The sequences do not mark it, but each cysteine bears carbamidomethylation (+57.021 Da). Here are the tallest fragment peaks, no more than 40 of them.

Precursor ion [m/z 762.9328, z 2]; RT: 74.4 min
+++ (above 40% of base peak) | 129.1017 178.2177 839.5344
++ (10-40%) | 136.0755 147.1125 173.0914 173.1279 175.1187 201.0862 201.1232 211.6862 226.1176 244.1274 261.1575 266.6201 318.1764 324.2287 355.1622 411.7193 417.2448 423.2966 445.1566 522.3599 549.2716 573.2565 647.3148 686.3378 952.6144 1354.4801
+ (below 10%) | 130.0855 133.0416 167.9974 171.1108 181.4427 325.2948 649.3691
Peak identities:
* 147.1125 = y1+
* 261.1575 = y2+
* 318.1764 = y3+
* 417.2448 = y4+
* 839.5344 = y8+
* 952.6144 = y9+
* 201.0862 = b2+
* 445.1566 = b4+
* 573.2565 = b5+
* 686.3378 = b6+
* 129.1017 = y1-H2O+
* 130.0855 = y1-NH3+
* 244.1274 = y2-NH3+
* 173.0914 = a2+
* 324.2287 = internal-IPL
* 423.2966 = internal-PLLV
Suggested sequence: AEEDKIPLLVVGNK
Certainty: 99%
Alternative assignments: none
Elemental formula: C68H117N17O22
Calculated mass: 1523.8559 Da
Precursor error: -3.2 ppm
Explained intensity: 60%
Source protein: Ras-related protein Ral-B (RALB, P11234)
Location: 116-129
Organism: Homo sapiens
Observed mass: 1523.851 Da

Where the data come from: The material is from Homo sapiens. The sample: material: retinal pigment epithelium, organelle-enriched fraction; clinical group: early AMD (Minnesota Grading System stage 2). Cleaved with trypsin. The spectra were recorded on Orbitrap Fusion Lumos.